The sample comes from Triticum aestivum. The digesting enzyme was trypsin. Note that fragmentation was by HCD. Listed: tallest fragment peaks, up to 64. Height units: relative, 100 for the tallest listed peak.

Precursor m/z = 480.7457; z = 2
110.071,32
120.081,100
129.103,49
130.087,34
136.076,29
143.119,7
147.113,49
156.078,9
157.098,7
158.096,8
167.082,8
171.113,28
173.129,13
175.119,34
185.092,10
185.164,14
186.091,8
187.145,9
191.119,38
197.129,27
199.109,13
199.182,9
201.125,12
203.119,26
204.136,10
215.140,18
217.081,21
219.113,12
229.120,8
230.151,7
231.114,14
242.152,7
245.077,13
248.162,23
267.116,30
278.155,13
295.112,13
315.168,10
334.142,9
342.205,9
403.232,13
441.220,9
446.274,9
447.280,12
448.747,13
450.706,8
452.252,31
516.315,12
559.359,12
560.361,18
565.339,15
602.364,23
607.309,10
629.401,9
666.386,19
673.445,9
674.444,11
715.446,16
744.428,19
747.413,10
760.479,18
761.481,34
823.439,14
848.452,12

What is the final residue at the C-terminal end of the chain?
Lysine (K)

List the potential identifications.
M[Oxidation]FTIGFTK
ID confidence: 0.99

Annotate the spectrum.
y1+ 147.113 | y2+ 248.162 | y4+ 452.252 | y5+ 565.339 | y6+ 666.386 | b2+ 295.112 | y1-H2O+ 129.103 | y1-NH3+ 130.087 | y2-H2O+ 230.151 | b2-CH4SO+ 231.114 | a2+ 267.116 | prec-CH4SO++ 448.747 | imm(F) 120.081

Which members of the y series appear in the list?
y1, y2, y4, y5 and y6.